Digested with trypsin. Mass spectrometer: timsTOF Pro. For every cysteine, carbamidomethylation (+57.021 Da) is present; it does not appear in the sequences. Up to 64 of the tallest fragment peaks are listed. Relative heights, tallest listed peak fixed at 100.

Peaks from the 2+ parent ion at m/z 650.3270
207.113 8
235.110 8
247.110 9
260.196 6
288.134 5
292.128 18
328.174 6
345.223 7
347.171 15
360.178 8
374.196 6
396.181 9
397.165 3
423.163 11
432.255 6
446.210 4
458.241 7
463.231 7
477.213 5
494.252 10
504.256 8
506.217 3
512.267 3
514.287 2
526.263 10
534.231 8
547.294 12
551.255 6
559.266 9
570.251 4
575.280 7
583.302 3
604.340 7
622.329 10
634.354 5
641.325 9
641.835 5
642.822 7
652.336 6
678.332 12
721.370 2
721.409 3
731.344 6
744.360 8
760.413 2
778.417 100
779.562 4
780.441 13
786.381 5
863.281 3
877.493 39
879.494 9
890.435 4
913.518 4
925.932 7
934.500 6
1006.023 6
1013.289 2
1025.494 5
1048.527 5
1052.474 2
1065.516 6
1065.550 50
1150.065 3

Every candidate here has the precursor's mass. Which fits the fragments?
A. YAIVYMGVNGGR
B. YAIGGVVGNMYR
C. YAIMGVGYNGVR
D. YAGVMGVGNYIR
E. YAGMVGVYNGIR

E, peptide YAGMVGVYNGIR. Counting the matched b and y ions gives 2 for A, 2 for B, 2 for C, 7 for D and 10 for E.

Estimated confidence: almost certain, 99%
Fragment ions:
778.42	y7
1065.55	y10
877.49	y8
292.13	b3
678.33	b7
423.16	b4
622.33	y5
641.33	precursor-H2O^2
235.11	b2
207.11	a2
345.22	y3
1048.53	y10-NH3
721.41	y6